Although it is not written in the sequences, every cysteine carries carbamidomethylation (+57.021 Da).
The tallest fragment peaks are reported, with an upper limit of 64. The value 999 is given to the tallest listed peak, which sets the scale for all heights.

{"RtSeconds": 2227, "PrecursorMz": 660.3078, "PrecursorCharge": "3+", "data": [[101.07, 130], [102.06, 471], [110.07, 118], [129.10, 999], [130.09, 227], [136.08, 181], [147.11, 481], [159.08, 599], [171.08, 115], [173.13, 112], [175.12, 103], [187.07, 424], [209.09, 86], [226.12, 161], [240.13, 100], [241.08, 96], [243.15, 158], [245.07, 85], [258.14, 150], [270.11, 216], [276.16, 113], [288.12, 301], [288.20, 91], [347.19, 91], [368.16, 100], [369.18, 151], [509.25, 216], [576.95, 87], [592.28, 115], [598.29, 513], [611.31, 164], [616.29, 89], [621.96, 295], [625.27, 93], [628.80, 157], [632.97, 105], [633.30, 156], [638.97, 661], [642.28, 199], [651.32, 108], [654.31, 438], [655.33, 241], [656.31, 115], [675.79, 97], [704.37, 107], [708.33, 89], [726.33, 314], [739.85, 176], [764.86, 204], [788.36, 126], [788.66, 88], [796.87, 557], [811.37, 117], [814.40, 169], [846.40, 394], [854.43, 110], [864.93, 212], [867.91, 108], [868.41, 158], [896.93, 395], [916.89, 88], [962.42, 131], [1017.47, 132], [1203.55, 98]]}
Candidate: DATVNKM[Oxidation]GEYKDYTAEK
Certainty: 99%
Mods: oxidation on M7
Theoretical neutral mass: 1977.8990 Da
Mass error: +1.3 ppm
Matched intensity: 75%
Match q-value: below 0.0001
Peak labels: 147.11 = y1; 276.16 = y2; 347.19 = y3; 611.31 = y5; 726.33 = y6; 854.43 = y7; 1017.47 = y8; 509.25 = y8²⁺; 1203.55 = y10; 675.79 = y11²⁺; 739.85 = y12²⁺; 796.87 = y13²⁺; 846.40 = y14²⁺; 896.93 = y15²⁺; 598.29 = y15³⁺; 621.96 = y16³⁺; 187.07 = b2; 288.12 = b3; 962.42 = b9; 916.89 = b16²⁺; 129.10 = y1-H2O; 130.09 = y1-NH3; 258.14 = y2-H2O; 708.33 = y6-H2O; 764.86 = y13-CH4SO²⁺; 788.36 = y13-NH3²⁺; 814.40 = y14-CH4SO²⁺; 864.93 = y15-CH4SO²⁺; 270.11 = b3-H2O; 369.18 = b4-H2O; 159.08 = a2; 638.97 = precursor-CH4SO³⁺; 654.31 = precursor-H2O³⁺; 243.15 = int NK; 102.06 = immonium E; 136.08 = immonium Y

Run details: Conditions of this sample: material: tempeh; extract: SDS lysate, S-Trap tryptic peptides. The peptides result from digestion with trypsin. How were the spectra acquired? On Orbitrap Exploris 480, using HCD.